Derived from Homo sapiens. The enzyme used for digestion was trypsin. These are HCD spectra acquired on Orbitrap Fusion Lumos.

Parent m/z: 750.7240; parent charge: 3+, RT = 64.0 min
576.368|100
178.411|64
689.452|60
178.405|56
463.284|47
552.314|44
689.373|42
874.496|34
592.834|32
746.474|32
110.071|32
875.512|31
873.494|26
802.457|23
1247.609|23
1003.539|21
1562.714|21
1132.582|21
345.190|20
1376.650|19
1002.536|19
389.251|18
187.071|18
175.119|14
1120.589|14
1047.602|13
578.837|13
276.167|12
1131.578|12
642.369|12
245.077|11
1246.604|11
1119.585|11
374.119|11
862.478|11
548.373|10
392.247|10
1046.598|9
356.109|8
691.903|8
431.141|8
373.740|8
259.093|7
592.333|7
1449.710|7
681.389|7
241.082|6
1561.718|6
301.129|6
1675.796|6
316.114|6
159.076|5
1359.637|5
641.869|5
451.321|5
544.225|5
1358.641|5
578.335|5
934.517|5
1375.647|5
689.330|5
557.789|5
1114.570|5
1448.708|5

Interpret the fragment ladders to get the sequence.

Precursor at m/z 750.7240 and 3+, hence neutral mass 2249.150 Da.

In the y series, reading runs from the C-terminus and begins at water plus a proton (19.018):
y1 175.119: +156.101 = R
y2 276.167: +101.048 = T
y3 389.251: +113.084 = L/I
y4 552.314: +163.063 = Y
y5 689.373: +137.059 = H
y6 802.457: +113.084 = L/I
y7 873.494: +71.037 = A
y8 1002.536: +129.042 = E
y9 1131.578: +129.042 = E
y10 1246.604: +115.026 = D
y11 1375.647: +129.043 = E
y(n) 1561.718: +186.071 = a gap consistent with W, or A + D, or E + G
Step from the last y ion to MH+: 688.44 = residues not identified by this step

Here is the b series, read from the N-terminus and starting from a proton (1.007):
b1 392.247: +391.240 = S with the terminal +304.21
b2 463.284: +71.037 = A
b3 576.368: +113.084 = L/I
b4 689.452: +113.084 = L/I
b5 746.474: +57.022 = G
b6 875.512: +129.038 = E
b8 1119.585: +244.073 = a gap consistent with D + E, or M(+15.99) + P
b(n) 1448.708: +329.123 = residues not identified by this step

The matched sequence, (tmtpro)-SALLGEEDEEALHYLTR, has a theoretical mass of 2249.150 Da. Telling L from I takes more than these masses.

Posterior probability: 0.99
Ions assigned: immonium H at 110.071, internal-GE-CO at 159.076, y1 at 175.119, internal-GE at 187.071, internal-EE-H2O at 241.082, internal-ED at 245.077, internal-EE at 259.093, y2 at 276.167, internal-HY at 301.129, internal-GEE at 316.114, y5^2+ at 345.190, internal-EED-H2O at 356.109, internal-EED at 374.119, y3 at 389.251, b1 at 392.247, internal-GEED at 431.141, b2 at 463.284, a3 at 548.373, y4 at 552.314, b3 at 576.368, y5 at 689.373, b4 at 689.452, b5 at 746.474, y6 at 802.457, y7 at 873.494, b6 at 875.512, y8 at 1002.536, y8 M+1 at 1003.539, b8 at 1119.585, b8 M+1 at 1120.589, y9 at 1131.578, y10 at 1246.604, y11 at 1375.647, b11 at 1448.708, b11 M+1 at 1449.710, y13 at 1561.718